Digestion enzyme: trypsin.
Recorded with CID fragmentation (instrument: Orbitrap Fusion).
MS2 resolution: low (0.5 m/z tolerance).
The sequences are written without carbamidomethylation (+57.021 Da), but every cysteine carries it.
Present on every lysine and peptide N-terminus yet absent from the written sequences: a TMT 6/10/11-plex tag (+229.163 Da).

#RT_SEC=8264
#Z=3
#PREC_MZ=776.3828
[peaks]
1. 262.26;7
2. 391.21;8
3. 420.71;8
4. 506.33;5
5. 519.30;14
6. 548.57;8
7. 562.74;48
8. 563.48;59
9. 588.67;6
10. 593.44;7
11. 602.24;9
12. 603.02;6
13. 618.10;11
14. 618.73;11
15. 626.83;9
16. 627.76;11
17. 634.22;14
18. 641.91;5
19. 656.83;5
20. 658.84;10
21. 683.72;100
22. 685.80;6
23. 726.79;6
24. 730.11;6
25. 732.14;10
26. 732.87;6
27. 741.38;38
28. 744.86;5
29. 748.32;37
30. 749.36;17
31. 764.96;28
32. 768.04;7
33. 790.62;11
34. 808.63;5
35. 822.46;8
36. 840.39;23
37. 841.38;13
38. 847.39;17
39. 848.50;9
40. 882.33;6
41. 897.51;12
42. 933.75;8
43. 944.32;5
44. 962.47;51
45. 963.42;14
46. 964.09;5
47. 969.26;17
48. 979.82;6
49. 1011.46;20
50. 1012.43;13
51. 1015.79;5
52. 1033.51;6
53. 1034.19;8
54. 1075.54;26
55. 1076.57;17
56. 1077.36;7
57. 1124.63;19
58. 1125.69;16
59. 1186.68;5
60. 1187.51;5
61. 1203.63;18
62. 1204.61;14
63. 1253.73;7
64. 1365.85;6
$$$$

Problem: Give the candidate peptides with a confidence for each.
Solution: FCFGVGNIQLDVNDGAESR
Probability correct: 0.99

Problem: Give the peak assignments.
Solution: y2 262.26; y3 391.21; y5 519.30; b8^2 562.74; y11-H2O^2 593.44; y11^2 602.24; b9-H2O^2 618.10; b9^2 626.83; y6 634.22; y12^2 658.84; b10^2 683.72; b11-H2O^2 732.14; b4 741.38; y14^2 744.86; y7 748.32; y7+i 749.36; b12^2 790.62; b5 840.39; b5+i 841.38; y8 847.39; y8+i 848.50; b6 897.51; y9 962.47; y9+i 963.42; b16^2 969.26; b7 1011.46; b7+i 1012.43; b17^2 1033.51; y10 1075.54; y10+i 1076.57; b8 1124.63; b8+i 1125.69; y11 1203.63; y11+i 1204.61; b10 1365.85